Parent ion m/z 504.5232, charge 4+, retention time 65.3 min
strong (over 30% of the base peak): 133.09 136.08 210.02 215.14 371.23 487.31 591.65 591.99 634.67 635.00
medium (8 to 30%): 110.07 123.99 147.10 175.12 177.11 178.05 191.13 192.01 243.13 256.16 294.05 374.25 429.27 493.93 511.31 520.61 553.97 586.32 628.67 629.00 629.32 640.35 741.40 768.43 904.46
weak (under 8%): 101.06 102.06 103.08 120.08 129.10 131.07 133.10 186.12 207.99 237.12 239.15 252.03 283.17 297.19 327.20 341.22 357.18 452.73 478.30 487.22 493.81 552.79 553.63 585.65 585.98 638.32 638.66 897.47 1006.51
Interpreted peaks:
- 175.12: y1 +R
- 374.25: y3 +AK
- 511.31: y4 +H
- 256.16: y4²⁺
- 640.35: y5 +E
- 741.40: y6 +T
- 904.46: y7 +Y
- 452.73: y7²⁺
- 552.79: y9²⁺ +VT
- 520.61: y13³⁺
- 553.63: y14³⁺ +V
- 591.65: y15³⁺ +N
- 634.67: y16³⁺ +E
- 243.13: b2 +LE
- 357.18: b3 +N
- 629.32: b11-NH3²⁺
- 215.14: a2
- 327.20: int(NVI)
- 102.06: imm. E
- 110.07: imm. H
- 136.08: imm. Y
- 553.97: y14³⁺ 13C
- 591.99: y15³⁺ 13C
- 635.00: y16³⁺ 13C
Best hit: LENVIRDAVTYTEHAKR
Reliability: high
Mods: none
Formula: C87H143N27O28
Mass error: +2.0 ppm
Explained intensity: 52%
Bond coverage: 11 of 16
Species: Homo sapiens

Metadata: The sample under study is from Homo sapiens. Sample details: clinical group: acute myeloid leukemia; method: Q Exactive LC-MS/MS. Fragmentation was done with HCD.